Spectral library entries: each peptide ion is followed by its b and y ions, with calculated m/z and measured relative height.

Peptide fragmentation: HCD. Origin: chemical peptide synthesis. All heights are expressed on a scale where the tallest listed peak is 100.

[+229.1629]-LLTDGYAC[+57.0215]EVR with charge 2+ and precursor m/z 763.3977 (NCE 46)
175.119 100 y1
274.187 70 y2
343.254 79 b1
403.230 4 y3
456.338 31 b2
557.386 9 b3
563.261 5 y4
634.298 5 y5
672.413 48 b4
729.434 41 b5
854.383 45 y7
892.498 19 b6
963.535 6 b7
969.409 4 y8

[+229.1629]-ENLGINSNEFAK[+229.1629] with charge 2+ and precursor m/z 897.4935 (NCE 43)
359.213 87 b1
376.276 59 y1
447.313 39 y2
473.256 100 b2
586.340 36 b3
594.381 22 y3
643.361 80 b4
723.424 8 y4
756.445 17 b5
837.467 5 y5
870.488 13 b6
924.499 6 y6
957.520 4 b7
1038.542 6 y7
1071.563 5 b8
1151.626 1 y8
1200.606 4 b9
1208.647 3 y9

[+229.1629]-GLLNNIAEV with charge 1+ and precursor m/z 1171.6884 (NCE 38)
287.192 47 b1
400.276 82 b2
513.360 46 b3
627.403 69 b4
741.446 100 b5
854.530 24 b6
925.567 15 b7
1054.609 6 b8